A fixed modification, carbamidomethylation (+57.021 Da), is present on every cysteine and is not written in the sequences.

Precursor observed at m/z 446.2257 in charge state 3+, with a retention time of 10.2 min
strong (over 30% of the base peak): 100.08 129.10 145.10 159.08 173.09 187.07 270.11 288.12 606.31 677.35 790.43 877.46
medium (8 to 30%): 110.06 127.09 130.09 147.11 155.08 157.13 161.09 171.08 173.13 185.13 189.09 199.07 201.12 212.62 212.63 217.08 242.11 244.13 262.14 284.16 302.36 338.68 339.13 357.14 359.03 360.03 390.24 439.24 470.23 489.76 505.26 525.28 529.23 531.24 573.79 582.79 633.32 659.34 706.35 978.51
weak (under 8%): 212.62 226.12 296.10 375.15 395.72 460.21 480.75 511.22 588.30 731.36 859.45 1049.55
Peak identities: 147.11 = y1; 262.14 = y2; 390.24 = y3; 505.26 = y4; 606.31 = y5; 677.35 = y6; 790.43 = y7; 395.72 = y7++; 877.46 = y8; 439.24 = y8++; 978.51 = y9; 489.76 = y9++; 1049.55 = y10; 525.28 = y10++; 582.79 = y11++; 633.32 = y12++; 173.09 = b2; 288.12 = b3; 460.21 = b5; 731.36 = b8; 129.10 = y1-H2O; 130.09 = y1-NH3; 244.13 = y2-H2O; 588.30 = y5-H2O; 659.34 = y6-H2O; 859.45 = y8-H2O; 480.75 = y9-H2O++; 573.79 = y11-H2O++; 155.08 = b2-H2O; 270.11 = b3-H2O; 529.23 = b6-H2O; 145.10 = a2; 157.13 = internal LA-CO; 159.08 = internal DA-CO; 161.09 = internal TS-CO; 171.08 = internal TS-H2O; 173.13 = internal SL-CO; 185.13 = internal LA; 187.07 = internal DA; 189.09 = internal TS; 199.07 = internal TD-H2O; 201.12 = internal SL; 217.08 = internal TD; 375.15 = internal DATS
Top candidate: ATDATSLATDKDK (99%)
Calculated monoisotopic mass: 1335.6518 Da
Matched intensity: 77%
Cleavage: one end was not made by the enzyme
Order not fixed by the main ion series: none

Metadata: Sample origin: Legionella pneumophila. The protease used was trypsin. The fragmentation method was HCD, and the measurements were made on Q Exactive.